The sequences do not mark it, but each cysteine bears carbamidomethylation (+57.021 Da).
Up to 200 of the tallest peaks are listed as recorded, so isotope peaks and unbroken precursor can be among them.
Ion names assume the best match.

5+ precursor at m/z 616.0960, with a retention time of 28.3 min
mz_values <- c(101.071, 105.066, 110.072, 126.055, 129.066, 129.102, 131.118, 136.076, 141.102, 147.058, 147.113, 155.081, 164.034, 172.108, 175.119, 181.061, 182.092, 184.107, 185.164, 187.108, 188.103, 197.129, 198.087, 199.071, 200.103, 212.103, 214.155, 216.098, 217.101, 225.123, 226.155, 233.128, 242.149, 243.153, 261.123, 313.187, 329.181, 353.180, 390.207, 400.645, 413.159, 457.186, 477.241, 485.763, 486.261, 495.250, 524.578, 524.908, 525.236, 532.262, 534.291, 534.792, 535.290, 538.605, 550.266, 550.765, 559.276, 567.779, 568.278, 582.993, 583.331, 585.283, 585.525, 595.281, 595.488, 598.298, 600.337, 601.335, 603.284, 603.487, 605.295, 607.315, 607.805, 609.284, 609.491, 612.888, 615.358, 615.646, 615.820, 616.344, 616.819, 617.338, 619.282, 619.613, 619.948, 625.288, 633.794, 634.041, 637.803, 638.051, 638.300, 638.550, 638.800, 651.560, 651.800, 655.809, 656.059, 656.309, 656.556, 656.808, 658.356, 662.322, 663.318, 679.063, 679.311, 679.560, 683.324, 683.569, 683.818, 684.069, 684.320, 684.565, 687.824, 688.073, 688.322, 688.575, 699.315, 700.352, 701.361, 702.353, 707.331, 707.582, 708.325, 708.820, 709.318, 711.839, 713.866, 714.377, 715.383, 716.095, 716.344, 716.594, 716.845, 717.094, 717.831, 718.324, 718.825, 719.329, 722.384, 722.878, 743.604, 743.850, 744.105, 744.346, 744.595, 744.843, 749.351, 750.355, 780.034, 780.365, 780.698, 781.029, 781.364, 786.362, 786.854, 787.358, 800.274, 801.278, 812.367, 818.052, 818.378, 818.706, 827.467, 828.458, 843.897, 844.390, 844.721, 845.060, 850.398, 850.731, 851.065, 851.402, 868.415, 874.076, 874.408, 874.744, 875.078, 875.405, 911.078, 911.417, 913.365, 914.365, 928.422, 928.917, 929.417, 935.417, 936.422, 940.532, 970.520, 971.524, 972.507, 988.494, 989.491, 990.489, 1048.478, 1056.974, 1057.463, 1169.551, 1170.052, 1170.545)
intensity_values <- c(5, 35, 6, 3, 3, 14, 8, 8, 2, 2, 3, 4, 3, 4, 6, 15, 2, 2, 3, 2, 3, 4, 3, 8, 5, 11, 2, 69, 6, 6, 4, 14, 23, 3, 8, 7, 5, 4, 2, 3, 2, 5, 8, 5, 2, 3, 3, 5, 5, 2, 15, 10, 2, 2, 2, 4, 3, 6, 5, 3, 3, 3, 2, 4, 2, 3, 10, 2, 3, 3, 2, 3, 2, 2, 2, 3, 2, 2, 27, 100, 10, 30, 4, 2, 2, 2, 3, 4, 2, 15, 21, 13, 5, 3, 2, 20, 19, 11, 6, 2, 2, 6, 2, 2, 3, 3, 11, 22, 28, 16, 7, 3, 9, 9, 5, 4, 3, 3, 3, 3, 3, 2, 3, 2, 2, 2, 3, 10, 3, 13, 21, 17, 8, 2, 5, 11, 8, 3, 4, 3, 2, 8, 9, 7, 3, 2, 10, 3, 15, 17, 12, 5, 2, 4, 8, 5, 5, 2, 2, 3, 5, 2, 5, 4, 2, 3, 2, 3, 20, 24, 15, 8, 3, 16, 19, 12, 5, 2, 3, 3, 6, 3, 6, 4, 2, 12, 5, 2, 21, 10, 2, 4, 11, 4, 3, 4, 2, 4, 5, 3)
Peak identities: y1 +R (175.12), y3 +TN (390.21), y4 +S (477.24), y5 +Q (605.30), y6 +G (662.32), y7 +S (749.35), y9 +GE (935.42), y10²⁺ +K (532.26), y11²⁺ +A (567.78), y12²⁺ +N[+0.9840] (625.29), y14²⁺ +GE (718.32), y15²⁺ +H (786.85), y15³⁺ (524.91), y17²⁺ +PW (928.42), y17³⁺ (619.28), y19²⁺ +QE (1056.97), y21²⁺ +PK (1169.55), y21³⁺ (780.03), y22³⁺ +N (818.05), y23³⁺ +P (850.40), y24³⁺ +A (874.08), b2 +SQ (216.10), b3 +I (329.18), y14-H2O²⁺ (709.32), b2-H2O (198.09), b2-NH3 (199.07), b6-H2O (607.32), a2 (188.10), internal IQA (313.19), immonium Q (101.07), immonium H (110.07), b2 isotope (217.10), y11²⁺ isotope (568.28), y17³⁺ isotope (619.61), y17³⁺ 2nd isotope (619.95), y14²⁺ isotope (718.83), y14²⁺ 2nd isotope (719.33), y7 isotope (750.36), y21³⁺ isotope (780.37), y21³⁺ 2nd isotope (780.70), y21³⁺ 3rd isotope (781.03), y15²⁺ isotope (787.36), y23³⁺ isotope (850.73), y23³⁺ 2nd isotope (851.07), y23³⁺ 3rd isotope (851.40), y24³⁺ isotope (874.41), y24³⁺ 2nd isotope (874.74), y24³⁺ 3rd isotope (875.08), y17²⁺ isotope (928.92), y17²⁺ 2nd isotope (929.42), y9 isotope (936.42), y21²⁺ isotope (1170.05), y21²⁺ 2nd isotope (1170.55)
Matches: {"SQIQAPNPKQEPWHGEN[+0.9840]AKGESGQSTNR": 0.95, "SQIQAPNPKQ[+0.9840]EPWHGENAKGESGQSTNR": 0.05}
Localization is not certain.
Modifications: deamidation on N17 | Precursor error: +1.4 ppm | Intensity explained: 30% | Source protein: Semenogelin-1 (SEMG1, P04279) | Position in protein: 386-413 | Species: Homo sapiens | Order taken from the database: S1-Q2, P8-K9, Q10-E11, P12-W13, G15-E16, G20-E21, T26-N27

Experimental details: Source organism: Homo sapiens. Sample details: material: ejaculated spermatozoa. Proteolysis: trypsin. Method used for fragmentation: HCD.